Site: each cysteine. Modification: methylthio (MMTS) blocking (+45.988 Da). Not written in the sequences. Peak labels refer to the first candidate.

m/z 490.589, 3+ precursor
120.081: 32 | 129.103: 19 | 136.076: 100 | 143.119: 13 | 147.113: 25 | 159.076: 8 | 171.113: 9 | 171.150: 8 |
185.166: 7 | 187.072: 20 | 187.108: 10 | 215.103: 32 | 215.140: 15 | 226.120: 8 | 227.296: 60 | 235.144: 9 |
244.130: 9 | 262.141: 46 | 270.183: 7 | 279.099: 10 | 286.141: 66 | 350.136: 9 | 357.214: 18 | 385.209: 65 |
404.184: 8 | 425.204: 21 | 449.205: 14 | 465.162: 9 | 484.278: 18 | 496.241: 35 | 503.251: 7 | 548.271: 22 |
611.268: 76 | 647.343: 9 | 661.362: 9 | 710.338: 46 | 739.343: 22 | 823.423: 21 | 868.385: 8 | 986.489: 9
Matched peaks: y(1)-H2O (129.10), immonium Y (136.08), int(AV-CO) (143.12), y(1) (147.11), int(DA-CO) (159.08), int(AV) (171.11), int(DA) (187.07), a(2) (187.11), b(2) (215.10), y(2)-H2O (244.13), y(2) (262.14), int(AVV) (270.18), int(YD) (279.10), b(3) (286.14), int(DAY) (350.14), a(4) (357.21), b(4) (385.21), y(3) (425.20), int(VDAY) (449.21), int(DAYD) (465.16), b(5) (484.28), y(4) (496.24), y(5) (611.27), b(6) (647.34), y(6) (710.34), y(7) (823.42), y(8) (986.49)
Interpretation: VDAVVYLVDAYDK
Conf.: very high
Modifications: none | Elemental formula: C68H104N14O22 | Bond coverage: 11 of 12 | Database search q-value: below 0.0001 | Neutral mass: 1468.745 Da | Order taken from the database: V1-D2

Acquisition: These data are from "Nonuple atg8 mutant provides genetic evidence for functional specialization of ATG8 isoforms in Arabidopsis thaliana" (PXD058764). Biological source: Arabidopsis thaliana. The study tests whether the nine ATG8 isoforms of Arabidopsis thaliana have specialised functions, using a nonuple atg8 mutant complemented with single isoforms. Proximity labelling proteomics (TurboID fused to ATG8A or ATG8H, with TurboID alone as control) in seedlings under nitrogen starvation or control medium identifies isoform-specific interactors. Sample conditions: strain: Col-0; material: seedlings, 7-day-old; extract: streptavidin pull-down of biotinylated proteins, on-bead trypsin digest. Protease: trypsin. Acquired on Orbitrap Exploris 480 with HCD.